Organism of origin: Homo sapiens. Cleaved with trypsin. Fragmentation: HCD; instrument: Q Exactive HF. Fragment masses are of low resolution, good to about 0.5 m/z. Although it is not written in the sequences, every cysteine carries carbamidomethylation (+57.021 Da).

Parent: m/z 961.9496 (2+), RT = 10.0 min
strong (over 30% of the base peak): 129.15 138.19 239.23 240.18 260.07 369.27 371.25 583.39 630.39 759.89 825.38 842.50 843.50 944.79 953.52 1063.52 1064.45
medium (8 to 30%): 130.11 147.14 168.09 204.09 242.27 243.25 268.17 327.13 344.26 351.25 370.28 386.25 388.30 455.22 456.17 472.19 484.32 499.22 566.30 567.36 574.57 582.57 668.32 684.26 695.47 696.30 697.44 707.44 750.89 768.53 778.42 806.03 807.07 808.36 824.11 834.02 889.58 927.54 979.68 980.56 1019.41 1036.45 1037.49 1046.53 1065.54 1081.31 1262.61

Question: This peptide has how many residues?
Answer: Peptide length = 16 residues.

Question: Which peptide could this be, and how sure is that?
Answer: QKENSDQNHPDNQQLK [99%]

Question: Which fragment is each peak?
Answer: 842.50 (y7), 129.15 (y1-H2O), 1064.45 (b9-NH3), 240.18 (b2-NH3), 239.23 (b2-H2O), 371.25 (y3-NH3), 630.39 (y5), 1063.52 (b9-H2O), 260.07 (y2), 369.27 (b3-NH3), 147.14 (y1), 386.25 (b3), 684.26 (b6-H2O), 243.25 (y2-NH3), 768.53 (b13²⁺), 834.02 (y14²⁺), 1065.54 (b9-NH3 isotope), 242.27 (y2-H2O), 388.30 (y3), 472.19 (a4)

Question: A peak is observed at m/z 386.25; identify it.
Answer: The annotation at m/z 386.25 is b3, which stands for the first 3 residues (QKE), charge 1+.

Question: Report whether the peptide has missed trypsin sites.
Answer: Uncut after K2; total 1.

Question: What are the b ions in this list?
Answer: b3 and b13.

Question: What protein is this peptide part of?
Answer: Kinesin-like protein KIF15 (KIF15, Q9NS87), residues 1228 to 1243.